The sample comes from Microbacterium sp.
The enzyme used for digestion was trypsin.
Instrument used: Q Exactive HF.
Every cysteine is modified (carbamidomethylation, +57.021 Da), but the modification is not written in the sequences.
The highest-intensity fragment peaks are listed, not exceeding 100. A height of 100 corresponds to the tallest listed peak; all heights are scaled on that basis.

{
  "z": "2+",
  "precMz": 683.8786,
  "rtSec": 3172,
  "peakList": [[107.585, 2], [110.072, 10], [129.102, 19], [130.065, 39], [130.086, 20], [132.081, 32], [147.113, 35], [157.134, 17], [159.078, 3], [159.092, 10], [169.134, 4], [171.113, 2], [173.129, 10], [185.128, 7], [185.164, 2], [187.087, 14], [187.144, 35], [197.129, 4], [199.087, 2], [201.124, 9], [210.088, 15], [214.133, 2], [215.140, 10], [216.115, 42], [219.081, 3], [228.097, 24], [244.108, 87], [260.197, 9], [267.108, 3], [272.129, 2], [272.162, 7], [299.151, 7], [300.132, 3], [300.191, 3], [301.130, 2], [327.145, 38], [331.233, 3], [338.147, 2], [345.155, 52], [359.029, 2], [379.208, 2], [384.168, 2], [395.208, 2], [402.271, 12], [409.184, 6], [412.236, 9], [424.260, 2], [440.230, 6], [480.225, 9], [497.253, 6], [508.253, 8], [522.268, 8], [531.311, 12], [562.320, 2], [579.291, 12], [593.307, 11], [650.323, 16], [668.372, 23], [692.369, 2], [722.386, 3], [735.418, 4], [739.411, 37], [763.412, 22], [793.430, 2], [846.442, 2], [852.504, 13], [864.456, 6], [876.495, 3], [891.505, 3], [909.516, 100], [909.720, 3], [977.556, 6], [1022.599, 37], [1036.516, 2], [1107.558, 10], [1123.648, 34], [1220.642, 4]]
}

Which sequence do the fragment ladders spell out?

The precursor sits at m/z 683.8786 with charge 2+, so the neutral mass is 1365.743 Da.

For the y series, read from the C-terminus and start from water plus a proton (19.018):
y1 147.113: +128.095 = K
y2 260.197: +113.084 = L/I
y3 331.233: +71.036 = A
y4 402.271: +71.038 = A
y5 531.311: +129.040 = E
y6 668.372: +137.061 = H
y7 739.411: +71.039 = A
y9 909.516: +170.105 = possibly A + V, or G + L/I
y10 1022.599: +113.083 = L/I
y11 1123.648: +101.049 = T
Step from the last y ion to MH+: 243.10 = possibly D + K, or D + Q, or E + N, or G + W

b series (read from the N-terminus; start 1.007, a proton):
b2 244.108: +243.101 = possibly D + Q, or E + N, or G + W
b3 345.155: +101.047 = T
b(n) 1036.516: +691.361 = a stretch that the mass alone does not identify
b(n) 1107.558: +71.042 = A
b(n) 1220.642: +113.084 = L/I
Last b ion to whole peptide (MH+, less water): 128.10 = K

What the steps support is [243.101]TL[170.105]AHEAALK; they leave the rest open. L stands for leucine or isoleucine, which have the same mass.

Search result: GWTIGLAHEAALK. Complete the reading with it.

GW accounts for the 243.101 gap (calc. 243.101).
GL accounts for the 170.105 gap (calc. 170.106).
The peptide's calculated mass is 1365.740 Da.

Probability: 99%
Fragment assignments: y1 at 147.11; y2 at 260.20; y3 at 331.23; y4 at 402.27; y5 at 531.31; y6 at 668.37; y7 at 739.41; y9 at 909.52; y10 at 1022.60; y11 at 1123.65; b2 at 244.11; b3 at 345.16; b10 at 1036.52; b11 at 1107.56; b12 at 1220.64; y1-H2O at 129.10; y1-NH3 at 130.09; y7-NH3 at 722.39; y9-H2O at 891.51; b3-H2O at 327.15; b4-H2O at 440.23; b5-H2O at 497.25; a2 at 216.12; int. LA-CO at 157.13; int. IG at 171.11; int. LA at 185.13; int. TI-CO at 187.14; int. TI-H2O at 197.13; int. TI at 215.14; int. HE at 267.11; int. TIG at 272.16; int. AHE at 338.15; int. GLAH at 379.21; int. AHEA at 409.18; H immonium at 110.07; W immonium at 159.09